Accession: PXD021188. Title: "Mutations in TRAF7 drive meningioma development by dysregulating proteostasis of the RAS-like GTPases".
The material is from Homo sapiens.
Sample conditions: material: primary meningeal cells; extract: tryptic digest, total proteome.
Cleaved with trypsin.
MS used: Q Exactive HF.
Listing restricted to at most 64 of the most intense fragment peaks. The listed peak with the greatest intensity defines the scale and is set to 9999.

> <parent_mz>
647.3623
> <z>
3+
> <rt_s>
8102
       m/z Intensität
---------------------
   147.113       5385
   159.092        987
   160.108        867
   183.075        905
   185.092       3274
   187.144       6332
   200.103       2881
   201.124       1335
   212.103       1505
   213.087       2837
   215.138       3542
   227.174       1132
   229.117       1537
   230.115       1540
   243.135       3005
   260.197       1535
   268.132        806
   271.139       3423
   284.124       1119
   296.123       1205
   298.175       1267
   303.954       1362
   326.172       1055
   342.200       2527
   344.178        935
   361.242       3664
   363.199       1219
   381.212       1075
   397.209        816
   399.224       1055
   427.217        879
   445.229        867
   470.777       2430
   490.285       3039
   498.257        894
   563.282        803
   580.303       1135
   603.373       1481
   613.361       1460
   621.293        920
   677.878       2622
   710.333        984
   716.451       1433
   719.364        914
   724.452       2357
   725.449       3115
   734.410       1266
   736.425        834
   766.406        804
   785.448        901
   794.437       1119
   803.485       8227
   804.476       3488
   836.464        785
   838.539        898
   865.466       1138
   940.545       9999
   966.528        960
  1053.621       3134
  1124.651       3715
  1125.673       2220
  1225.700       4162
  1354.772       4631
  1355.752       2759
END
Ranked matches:
1. AAQTTIETAIHSLIETLK	0.98
Modifications: none
Formula: C85H146N22O29
Error: +1.3 ppm
Share of listed intensity explained: 63%
Bonds covered: 14 of 17
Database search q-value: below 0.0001
Source protein: Protein furry homolog-like (FRYL, O94915)
Neutral mass: 1939.065 Da
Fragment annotation: {"147.113": "y1", "187.144": "internal TI-CO", "200.103": "internal AQ", "201.124": "internal SL", "212.103": "internal QT-H2O", "215.138": "internal TI", "227.174": "internal LI", "230.115": "internal QT", "243.135": "internal IE", "260.197": "y2", "271.139": "b3", "326.172": "internal TIE-H2O", "344.178": "internal TIE", "361.242": "y3", "445.229": "internal TTIE", "470.777": "y8^2", "490.285": "y4", "603.373": "y5", "613.361": "y11^2", "677.878": "y12^2", "716.451": "y6", "734.410": "y13^2", "803.485": "y7", "940.545": "y8", "1053.621": "y9", "1124.651": "y10", "1225.700": "y11", "1354.772": "y12"}